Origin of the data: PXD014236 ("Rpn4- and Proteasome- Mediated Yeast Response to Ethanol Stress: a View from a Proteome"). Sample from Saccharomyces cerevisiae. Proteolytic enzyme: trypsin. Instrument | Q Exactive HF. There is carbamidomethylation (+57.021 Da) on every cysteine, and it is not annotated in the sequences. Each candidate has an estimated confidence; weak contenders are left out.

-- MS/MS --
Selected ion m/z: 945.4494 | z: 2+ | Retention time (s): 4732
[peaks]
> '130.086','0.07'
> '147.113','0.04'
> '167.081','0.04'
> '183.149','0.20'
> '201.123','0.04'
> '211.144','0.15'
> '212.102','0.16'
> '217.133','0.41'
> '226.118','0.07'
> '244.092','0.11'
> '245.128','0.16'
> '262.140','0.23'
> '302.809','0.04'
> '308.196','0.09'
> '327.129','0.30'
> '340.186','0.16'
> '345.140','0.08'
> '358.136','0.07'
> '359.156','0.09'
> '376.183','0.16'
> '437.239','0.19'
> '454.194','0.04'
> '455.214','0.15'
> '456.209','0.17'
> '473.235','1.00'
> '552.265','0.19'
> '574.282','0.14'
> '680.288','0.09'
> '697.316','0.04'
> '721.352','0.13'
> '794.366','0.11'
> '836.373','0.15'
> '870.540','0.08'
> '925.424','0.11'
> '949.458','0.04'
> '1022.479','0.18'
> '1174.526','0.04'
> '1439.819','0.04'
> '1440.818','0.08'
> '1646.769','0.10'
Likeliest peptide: FPPLEDQNIDFTPNDK - almost certain, 99%
Modifications: none; Calculated mass: 1888.8843 Da; Mass error: -0.0 ppm; Explained intensity: 81%; Cleavages seen: 9 of 15; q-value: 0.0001; Source protein: Clathrin light chain (CLC1, P17891); Organism: Saccharomyces cerevisiae; Neutral mass: 1888.884 Da; Order not shown by the fragments: F1-P2, P3-N8
Matched peaks:
- 147.113: y1
- 262.140: y2
- 376.183: y3
- 473.235: y4
- 574.282: y5
- 721.352: y6
- 836.373: y7
- 949.458: y8
- 245.128: b2
- 130.086: y1-NH3
- 359.156: y3-NH3
- 456.209: y4-NH3
- 1174.526: y10-NH3
- 217.133: a2
- 183.149: internal PL-CO
- 211.144: internal PL
- 212.102: internal PN
- 244.092: internal DQ
- 308.196: internal PPL
- 327.129: internal PND
- 340.186: internal PLE
- 358.136: internal DQN
- 437.239: internal PPLE
- 455.214: internal PLED
- 552.265: internal PPLED
- 697.316: internal PLEDQN